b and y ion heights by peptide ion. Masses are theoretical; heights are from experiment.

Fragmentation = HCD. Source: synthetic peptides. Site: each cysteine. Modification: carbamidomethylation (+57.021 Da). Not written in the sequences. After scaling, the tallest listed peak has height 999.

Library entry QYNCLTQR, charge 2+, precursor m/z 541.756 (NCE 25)
175.119 (220) (y1)
292.129 (180) (b2)
303.178 (330) (y2)
339.174 (70) (y5^2+)
396.195 (220) (y6^2+)
404.225 (999) (y3)
406.172 (290) (b3)
477.727 (50) (y7^2+)
517.309 (519) (y4)
566.203 (10) (b4)
677.340 (440) (y5)
679.287 (20) (b5)
791.383 (749) (y6)
954.446 (110) (y7)

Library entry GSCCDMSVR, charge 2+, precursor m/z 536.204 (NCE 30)
145.061 (120) (b2)
175.119 (170) (y1)
274.187 (90) (y2)
305.091 (60) (b3)
361.219 (310) (y3)
384.162 (40) (y6^2+)
464.178 (629) (y7^2+)
492.260 (380) (y4)
507.694 (50) (y8^2+)
580.149 (10) (b5)
607.287 (649) (y5)
767.317 (999) (y6)
927.348 (330) (y7)

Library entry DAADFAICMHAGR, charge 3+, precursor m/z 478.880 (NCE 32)
175.119 (50) (y1)
187.071 (819) (b2)
220.622 (40) (y4^2+)
232.140 (110) (y2)
258.108 (140) (b3)
286.142 (20) (y5^2+)
303.178 (210) (y3)
366.157 (290) (y6^2+)
373.135 (40) (b4)
422.699 (280) (y7^2+)
440.236 (400) (y4)
458.218 (260) (y8^2+)
531.752 (270) (y9^2+)
571.277 (519) (y5)
589.266 (180) (y10^2+)
624.784 (160) (y11^2+)
731.308 (999) (y6)
844.392 (300) (y7)
915.429 (180) (y8)
1062.497 (30) (y9)

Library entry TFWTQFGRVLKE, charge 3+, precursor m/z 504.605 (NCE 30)
148.060 (80) (y1)
249.123 (270) (b2)
276.155 (160) (y2)
351.219 (20) (y6^2+)
389.239 (30) (y3)
424.753 (50) (y7^2+)
435.203 (30) (b3)
488.308 (190) (y4)
488.782 (160) (y8^2+)
539.306 (519) (y9^2+)
632.346 (999) (y10^2+)
701.430 (220) (y6)
705.880 (80) (y11^2+)
848.499 (270) (y7)
976.557 (220) (y8)
1077.605 (120) (y9)

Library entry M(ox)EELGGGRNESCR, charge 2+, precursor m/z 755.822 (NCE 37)
175.119 (463) (y1)
277.085 (217) (b2)
335.150 (72) (y2)
406.128 (217) (b3)
422.182 (608) (y3)
496.720 (101) (y9^2+)
551.224 (87) (y4)
553.262 (999) (y10^2+)
617.783 (695) (y11^2+)
665.267 (188) (y5)
682.305 (420) (y12^2+)
1089.463 (174) (b10)

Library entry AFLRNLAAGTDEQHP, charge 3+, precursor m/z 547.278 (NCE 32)
116.071 (290) (y1)
219.113 (170) (b2)
253.130 (390) (y2)
301.674 (40) (b5^2+)
313.132 (20) (y5^2+)
358.216 (280) (b6^2+)
363.656 (90) (y6^2+)
381.188 (110) (y3)
393.735 (130) (b7^2+)
427.686 (30) (y8^2+)
488.298 (120) (b4)
510.231 (160) (y4)
602.341 (500) (b5)
625.258 (480) (y5)
654.818 (60) (y12^2+)
711.360 (190) (y13^2+)
715.425 (999) (b6)
726.305 (190) (y6)
783.327 (609) (y7)
784.894 (40) (y14^2+)
786.462 (979) (b7)
854.364 (589) (y8)
857.499 (310) (b8)
914.521 (220) (b9)
925.401 (70) (y9)

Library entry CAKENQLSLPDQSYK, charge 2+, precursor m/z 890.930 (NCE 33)
147.113 (90) (y1)
232.075 (80) (b2)
310.176 (170) (y2)
360.170 (60) (b3)
397.208 (210) (y3)
489.213 (220) (b4)
525.267 (220) (y4)
603.255 (160) (b5)
731.314 (60) (b6)
737.346 (999) (y6)
775.396 (160) (y13^2+)
844.398 (90) (b7)
850.430 (230) (y7)
937.463 (310) (y8)
1044.514 (130) (b9)
1050.547 (180) (y9)
1292.648 (70) (y11)

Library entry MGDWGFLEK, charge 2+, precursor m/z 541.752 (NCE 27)
147.113 (100) (y1)
189.069 (170) (b2)
276.155 (60) (y2)
304.096 (190) (b3)
389.239 (70) (y3)
447.721 (20) (y7^2+)
490.175 (10) (b4)
536.308 (40) (y4)
593.329 (350) (y5)
779.409 (320) (y6)
894.436 (320) (y7)
951.457 (999) (y8)

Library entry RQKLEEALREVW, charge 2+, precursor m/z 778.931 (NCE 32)
205.097 (278) (y1)
285.167 (111) (b2)
304.166 (111) (y2)
413.262 (166) (b3)
484.780 (111) (b8^2+)
526.346 (111) (b4)
562.830 (555) (b9^2+)
589.309 (111) (y4)
627.352 (999) (b10^2+)
636.851 (111) (y10^2+)
655.389 (389) (b5)
676.886 (777) (b11^2+)
702.393 (111) (y5)
773.430 (555) (y6)
784.431 (444) (b6)
855.468 (111) (b7)
902.473 (333) (y7)
968.552 (166) (b8)
1031.516 (222) (y8)
1144.600 (222) (y9)
1272.695 (222) (y10)
1400.753 (278) (y11)

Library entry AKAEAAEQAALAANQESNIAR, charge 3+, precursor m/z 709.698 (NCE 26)
175.119 (182) (y1)
200.139 (91) (b2)
246.156 (409) (y2)
359.240 (91) (y3)
400.201 (227) (b8^2+)
409.212 (91) (y7^2+)
435.719 (318) (b9^2+)
466.233 (182) (y8^2+)
471.238 (590) (b10^2+)
473.283 (136) (y4)
501.752 (136) (y9^2+)
527.780 (545) (b11^2+)
537.270 (91) (y10^2+)
542.293 (227) (b6)
560.315 (726) (y5)
563.299 (454) (b12^2+)
593.812 (91) (y11^2+)
598.817 (136) (b13^2+)
655.839 (91) (b14^2+)
664.849 (45) (y13^2+)
671.336 (227) (b7)
689.358 (908) (y6)
719.868 (227) (b15^2+)
784.389 (136) (b16^2+)
799.394 (227) (b8)
817.416 (454) (y7)
870.432 (318) (b9)
931.459 (999) (y8)
941.469 (954) (b10)
1002.496 (863) (y9)
1054.553 (363) (b11)
1073.533 (636) (y10)
1125.590 (272) (b12)
1186.617 (136) (y11)
1196.627 (227) (b13)

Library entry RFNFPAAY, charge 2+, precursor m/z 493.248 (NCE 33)
182.081 (999) (y1)
253.118 (300) (y2)
283.148 (30) (b4^2+)
331.674 (80) (b5^2+)
418.220 (190) (b3)
421.208 (50) (y4)
565.288 (739) (b4)
662.341 (30) (b5)
733.378 (749) (b6)
804.415 (400) (b7)

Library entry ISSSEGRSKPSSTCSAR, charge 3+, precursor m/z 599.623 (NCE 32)
175.119 (20) (y1)
201.123 (120) (b2)
433.195 (140) (y8^2+)
647.320 (90) (y12^2+)
681.298 (60) (y6)
711.841 (70) (y13^2+)
755.357 (170) (y14^2+)
768.331 (60) (y7)
798.873 (539) (y15^2+)
842.389 (999) (y16^2+)
865.383 (140) (y8)
932.480 (90) (b9)

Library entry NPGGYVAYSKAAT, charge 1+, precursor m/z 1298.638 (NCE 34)
212.103 (545) (b2)
269.124 (102) (b3)
326.146 (511) (b4)
390.235 (352) (y4)
477.267 (329) (y5)
489.209 (942) (b5)
588.278 (999) (b6)
640.330 (204) (y6)
659.315 (885) (b7)
711.367 (272) (y7)
810.436 (57) (y8)
822.378 (375) (b8)
909.410 (125) (b9)
1037.505 (170) (b10)
1087.542 (57) (y11)
1108.542 (443) (b11)
1179.579 (352) (b12)
1184.595 (284) (y12)